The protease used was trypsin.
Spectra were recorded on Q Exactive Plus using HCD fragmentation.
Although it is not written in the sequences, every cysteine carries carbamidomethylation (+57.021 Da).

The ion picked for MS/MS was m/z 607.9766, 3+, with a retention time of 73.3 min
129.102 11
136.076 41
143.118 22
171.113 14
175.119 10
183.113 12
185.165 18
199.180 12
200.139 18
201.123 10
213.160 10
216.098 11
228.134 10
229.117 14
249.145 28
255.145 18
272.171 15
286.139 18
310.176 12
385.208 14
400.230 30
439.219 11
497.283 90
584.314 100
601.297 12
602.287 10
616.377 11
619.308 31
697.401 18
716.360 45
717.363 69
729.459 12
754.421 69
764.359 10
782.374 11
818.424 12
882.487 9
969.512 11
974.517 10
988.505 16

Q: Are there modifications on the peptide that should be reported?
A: Modifications to report: none.

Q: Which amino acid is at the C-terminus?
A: Arginine, written R.

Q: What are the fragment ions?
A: 584.314 y6, 497.283 y5, 754.421 y8, 136.076 imm Y, 619.308 b5, 400.230 y4, 249.145 y5^2, 143.118 int GI-28, 697.401 y7, 200.139 a2, 255.145 y2-17, 272.171 y2, 171.113 int GI, 229.117 int VE, 601.297 b5-18, 183.113 int IS-18, 310.176 b3-17, 782.374 b6, 439.219 b4-17, 216.098 int SQ, 969.512 y10, 175.119 y1, 602.287 b5-17, 201.123 int IS, 228.134 b2, 764.359 b6-18

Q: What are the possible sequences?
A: QVVEYYASQGISPGAPR
Probability correct: 99%
Competing matches: none